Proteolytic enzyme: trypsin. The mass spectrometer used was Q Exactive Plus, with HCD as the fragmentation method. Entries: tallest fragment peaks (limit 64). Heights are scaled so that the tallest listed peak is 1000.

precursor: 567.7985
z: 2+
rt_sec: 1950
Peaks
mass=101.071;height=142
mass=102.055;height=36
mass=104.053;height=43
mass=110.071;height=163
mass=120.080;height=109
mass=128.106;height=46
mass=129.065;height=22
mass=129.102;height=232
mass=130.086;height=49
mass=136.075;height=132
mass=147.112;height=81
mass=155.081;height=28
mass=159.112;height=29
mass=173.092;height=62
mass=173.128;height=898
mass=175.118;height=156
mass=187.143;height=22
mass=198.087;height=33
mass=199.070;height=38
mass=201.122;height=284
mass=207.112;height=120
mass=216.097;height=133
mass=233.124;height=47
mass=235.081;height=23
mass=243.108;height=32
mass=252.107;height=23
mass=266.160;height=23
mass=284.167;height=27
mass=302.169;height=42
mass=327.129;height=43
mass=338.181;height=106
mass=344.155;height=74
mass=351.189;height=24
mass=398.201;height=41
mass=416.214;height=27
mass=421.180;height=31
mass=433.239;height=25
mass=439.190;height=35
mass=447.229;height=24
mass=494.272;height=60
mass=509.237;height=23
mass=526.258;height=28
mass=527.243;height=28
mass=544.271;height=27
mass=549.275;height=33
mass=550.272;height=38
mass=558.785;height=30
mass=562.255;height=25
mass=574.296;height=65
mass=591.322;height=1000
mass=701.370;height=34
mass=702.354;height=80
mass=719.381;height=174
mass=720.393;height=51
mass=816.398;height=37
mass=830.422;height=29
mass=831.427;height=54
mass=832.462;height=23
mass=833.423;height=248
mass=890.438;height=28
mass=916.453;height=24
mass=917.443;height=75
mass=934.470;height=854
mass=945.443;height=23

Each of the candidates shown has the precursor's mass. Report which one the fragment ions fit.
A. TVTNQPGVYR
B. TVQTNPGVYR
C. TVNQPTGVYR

Answer: A, TVTNQPGVYR. How many b and y ions match? 11 for A, 7 for B and 5 for C.

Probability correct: 99%
Assignments:
Q immonium: 101.071
Y immonium: 136.075
int(PG): 155.081
a2: 173.128
y1: 175.118
int(TN-H2O): 198.087
b2: 201.122
int(TN): 216.097
int(NQ): 243.108
b3: 302.169
y2: 338.181
int(TNQ): 344.155
b4-H2O: 398.201
b4: 416.214
y4: 494.272
b5-H2O: 526.258
b5-NH3: 527.243
b5: 544.271
prec-H2O²⁺: 558.785
y5-NH3: 574.296
y5: 591.322
y6-NH3: 702.354
y6: 719.381
y7-NH3: 816.398
y7: 833.423
y8-H2O: 916.453
y8-NH3: 917.443
y8: 934.470